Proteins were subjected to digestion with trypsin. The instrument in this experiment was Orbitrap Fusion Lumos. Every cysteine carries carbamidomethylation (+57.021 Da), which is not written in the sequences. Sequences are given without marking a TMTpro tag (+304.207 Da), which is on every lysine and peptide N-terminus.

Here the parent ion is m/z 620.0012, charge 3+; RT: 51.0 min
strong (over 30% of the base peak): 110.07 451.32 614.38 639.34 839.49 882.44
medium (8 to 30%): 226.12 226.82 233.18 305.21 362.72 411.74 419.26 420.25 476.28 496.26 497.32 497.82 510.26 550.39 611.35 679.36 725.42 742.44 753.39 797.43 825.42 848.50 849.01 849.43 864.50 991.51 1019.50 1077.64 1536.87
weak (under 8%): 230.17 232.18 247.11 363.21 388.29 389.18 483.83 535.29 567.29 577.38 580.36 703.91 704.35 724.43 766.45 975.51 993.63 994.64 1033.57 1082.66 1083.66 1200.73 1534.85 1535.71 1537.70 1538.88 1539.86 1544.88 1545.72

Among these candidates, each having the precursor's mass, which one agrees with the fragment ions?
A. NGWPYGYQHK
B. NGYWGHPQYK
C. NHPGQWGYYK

Option B, NGYWGHPQYK. Matched b and y fragment ions: 4 for A, 13 for B and 4 for C.

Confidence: 0.99
Fragment matches:
imm H: 110.07
PQ internal: 226.12
cleaved tag: 305.21
y3-NH3 2+: 363.21
PQY internal: 389.18
y4-NH3 2+: 411.74
b1: 419.26
y4 2+: 420.25
y1: 451.32
b2: 476.28
b6 2+: 510.26
a3: 611.35
y2: 614.38
b3: 639.34
y3-H2O: 724.43
y3-NH3: 725.42
y3: 742.44
a4: 797.43
b4: 825.42
y4: 839.49
b5: 882.44
a6: 991.51
b6: 1019.50
y6: 1033.57